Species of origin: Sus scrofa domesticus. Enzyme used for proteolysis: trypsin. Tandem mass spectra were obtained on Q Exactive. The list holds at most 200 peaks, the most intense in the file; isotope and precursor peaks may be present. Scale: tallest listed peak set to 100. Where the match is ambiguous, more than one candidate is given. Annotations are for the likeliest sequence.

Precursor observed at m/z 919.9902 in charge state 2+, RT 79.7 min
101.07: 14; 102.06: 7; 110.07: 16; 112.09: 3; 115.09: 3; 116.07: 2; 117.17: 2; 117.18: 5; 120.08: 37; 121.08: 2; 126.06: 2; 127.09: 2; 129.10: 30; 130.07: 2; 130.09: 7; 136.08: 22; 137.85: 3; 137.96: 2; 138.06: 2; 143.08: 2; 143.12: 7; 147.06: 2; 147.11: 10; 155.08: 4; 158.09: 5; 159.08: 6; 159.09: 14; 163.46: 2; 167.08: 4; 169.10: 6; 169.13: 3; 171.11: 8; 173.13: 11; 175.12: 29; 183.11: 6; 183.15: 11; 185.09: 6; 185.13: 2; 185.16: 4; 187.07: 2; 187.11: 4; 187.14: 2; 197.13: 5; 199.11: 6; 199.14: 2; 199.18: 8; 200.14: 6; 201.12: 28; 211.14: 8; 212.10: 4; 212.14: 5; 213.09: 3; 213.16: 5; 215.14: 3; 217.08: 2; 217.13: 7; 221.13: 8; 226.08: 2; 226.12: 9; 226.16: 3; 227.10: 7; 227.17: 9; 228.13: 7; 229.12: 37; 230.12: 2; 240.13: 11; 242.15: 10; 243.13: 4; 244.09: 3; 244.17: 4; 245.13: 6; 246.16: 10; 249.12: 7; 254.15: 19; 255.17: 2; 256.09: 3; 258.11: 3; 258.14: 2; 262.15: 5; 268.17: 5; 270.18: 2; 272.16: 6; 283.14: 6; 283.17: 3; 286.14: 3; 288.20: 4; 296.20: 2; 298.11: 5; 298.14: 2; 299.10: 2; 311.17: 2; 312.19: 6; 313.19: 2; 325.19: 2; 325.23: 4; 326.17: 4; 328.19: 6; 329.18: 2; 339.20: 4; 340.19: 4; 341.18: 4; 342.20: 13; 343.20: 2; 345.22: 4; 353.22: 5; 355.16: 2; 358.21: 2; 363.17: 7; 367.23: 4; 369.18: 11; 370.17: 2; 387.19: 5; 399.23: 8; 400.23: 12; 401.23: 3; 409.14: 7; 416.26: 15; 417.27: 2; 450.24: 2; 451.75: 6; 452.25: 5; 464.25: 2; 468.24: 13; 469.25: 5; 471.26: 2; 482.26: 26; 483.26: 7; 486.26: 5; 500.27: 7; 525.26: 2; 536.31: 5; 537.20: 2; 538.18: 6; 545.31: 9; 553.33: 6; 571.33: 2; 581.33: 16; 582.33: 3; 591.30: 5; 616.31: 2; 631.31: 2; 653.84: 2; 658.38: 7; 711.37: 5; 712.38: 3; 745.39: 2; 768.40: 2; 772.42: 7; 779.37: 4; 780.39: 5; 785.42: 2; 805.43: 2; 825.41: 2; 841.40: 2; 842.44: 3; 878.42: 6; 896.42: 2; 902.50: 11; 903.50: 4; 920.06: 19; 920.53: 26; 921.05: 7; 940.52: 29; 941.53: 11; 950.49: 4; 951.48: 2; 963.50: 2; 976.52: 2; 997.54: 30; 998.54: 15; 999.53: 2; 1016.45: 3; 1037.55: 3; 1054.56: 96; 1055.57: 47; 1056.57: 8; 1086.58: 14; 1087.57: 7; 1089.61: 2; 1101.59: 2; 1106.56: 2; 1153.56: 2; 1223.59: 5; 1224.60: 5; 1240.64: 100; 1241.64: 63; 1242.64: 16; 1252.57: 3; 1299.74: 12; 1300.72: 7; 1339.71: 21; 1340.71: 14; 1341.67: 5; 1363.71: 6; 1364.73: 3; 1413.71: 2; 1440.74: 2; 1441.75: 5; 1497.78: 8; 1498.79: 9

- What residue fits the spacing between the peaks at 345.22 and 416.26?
  The gap comes to 71.04. The residue that fits is alanine (A), residue mass 71.04.

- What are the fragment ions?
  102.06,Imm-E
112.09,Imm-R-NH3
127.09,internal GP-CO
143.12,internal LG-CO
155.08,internal GP
158.09,y1-NH3
159.08,internal GT
159.09,Imm-W
169.10,internal PA
171.11,internal LG
175.12,y1
199.18,internal LL-CO
200.14,internal NL-CO
201.12,a2
212.10,internal GGP
215.14,internal LE-CO
226.12,internal GPA
227.17,internal LL
228.13,internal NL
229.12,b2
230.12,b2 iso1
240.13,internal GTV-H2O
242.15,internal AVA
243.13,internal LE
246.16,y2
254.15,internal LGT-H2O
258.14,internal GTV
272.16,internal LGT
283.14,internal PAN
342.20,b3
345.22,y3
399.23,b4
416.26,y4
417.27,y4 iso1
482.26,b5-H2O
483.26,b5-H2O iso1
500.27,b5
545.31,y5
581.33,b6-H2O
582.33,b6-H2O iso1
658.38,y6
772.42,y7
785.42,b7
842.44,b8
940.52,y9
941.53,y9 iso1
997.54,y10
998.54,y10 iso1
1037.55,y11-NH3
1054.56,y11
1055.57,y11 iso1
1056.57,y11 iso2
1240.64,y12
1241.64,y12 iso1
1242.64,y12 iso2
1339.71,y13
1340.71,y13 iso1
1497.78,y15
1498.79,y15 iso1

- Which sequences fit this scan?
  DLLGTVWGGPANLEAVAR
Match confidence: 99%

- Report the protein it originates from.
  Ethylmalonyl-CoA decarboxylase (ECHDC1, A0A4X1UC77), residues 283 to 300.

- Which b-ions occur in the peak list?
  b2, b3, b4, b5, b7 and b8.

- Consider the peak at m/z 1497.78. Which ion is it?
  m/z 1497.78 is identified as y15, representing the last 15 residues (GTVWGGPANLEAVAR), charge 1+.

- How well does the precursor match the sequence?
  Error -1.5 ppm vs. calculated m/z 919.9916.